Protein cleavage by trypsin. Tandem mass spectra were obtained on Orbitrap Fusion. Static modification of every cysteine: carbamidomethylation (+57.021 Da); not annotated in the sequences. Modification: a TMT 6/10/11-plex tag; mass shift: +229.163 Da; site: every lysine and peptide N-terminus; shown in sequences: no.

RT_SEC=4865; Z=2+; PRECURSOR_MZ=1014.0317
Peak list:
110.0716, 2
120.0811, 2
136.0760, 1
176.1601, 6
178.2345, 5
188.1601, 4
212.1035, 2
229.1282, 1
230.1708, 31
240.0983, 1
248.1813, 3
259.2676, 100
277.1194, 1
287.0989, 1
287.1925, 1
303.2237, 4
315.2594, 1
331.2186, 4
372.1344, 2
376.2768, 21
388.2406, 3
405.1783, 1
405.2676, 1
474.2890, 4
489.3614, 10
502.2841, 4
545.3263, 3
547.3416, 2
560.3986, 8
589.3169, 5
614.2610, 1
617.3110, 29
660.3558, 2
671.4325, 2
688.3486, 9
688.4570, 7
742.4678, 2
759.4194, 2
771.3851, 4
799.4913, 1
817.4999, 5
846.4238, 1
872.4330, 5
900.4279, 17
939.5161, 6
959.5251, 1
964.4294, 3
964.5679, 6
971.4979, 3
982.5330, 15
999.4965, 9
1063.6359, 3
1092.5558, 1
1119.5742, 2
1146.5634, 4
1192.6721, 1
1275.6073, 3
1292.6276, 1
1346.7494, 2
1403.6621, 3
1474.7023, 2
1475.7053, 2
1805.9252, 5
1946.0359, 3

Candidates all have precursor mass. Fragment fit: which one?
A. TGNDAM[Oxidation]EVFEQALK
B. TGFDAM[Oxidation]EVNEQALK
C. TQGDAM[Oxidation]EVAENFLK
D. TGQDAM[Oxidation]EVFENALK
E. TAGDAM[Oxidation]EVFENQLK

Option A. The b and y ions that match come to 14 for A, 7 for B, 3 for C, 5 for D and 3 for E.

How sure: firm
Fragment assignments: 120.0811 Imm-F | 230.1708 intact tag | 287.0989 int. GND | 303.2237 a1 | 331.2186 b1 | 376.2768 y1 | 388.2406 b2 | 405.1783 int. FEQ | 474.2890 a3 | 489.3614 y2 | 502.2841 b3 | 560.3986 y3 | 589.3169 a4 | 617.3110 b4 | 660.3558 a5 | 671.4325 y4-NH3 | 688.3486 b5 | 688.4570 y4 | 771.3851 b6-CH4SO | 799.4913 y5-H2O | 817.4999 y5 | 900.4279 b7-CH4SO | 964.4294 b7 | 964.5679 y6 | 999.4965 b8-CH4SO | 1063.6359 y7 | 1146.5634 b9-CH4SO | 1192.6721 y8 | 1275.6073 b10-CH4SO | 1346.7494 y10-CH4SO | 1403.6621 b11-CH4SO | 1474.7023 b12-CH4SO | 1475.7053 b12-CH4SO M+1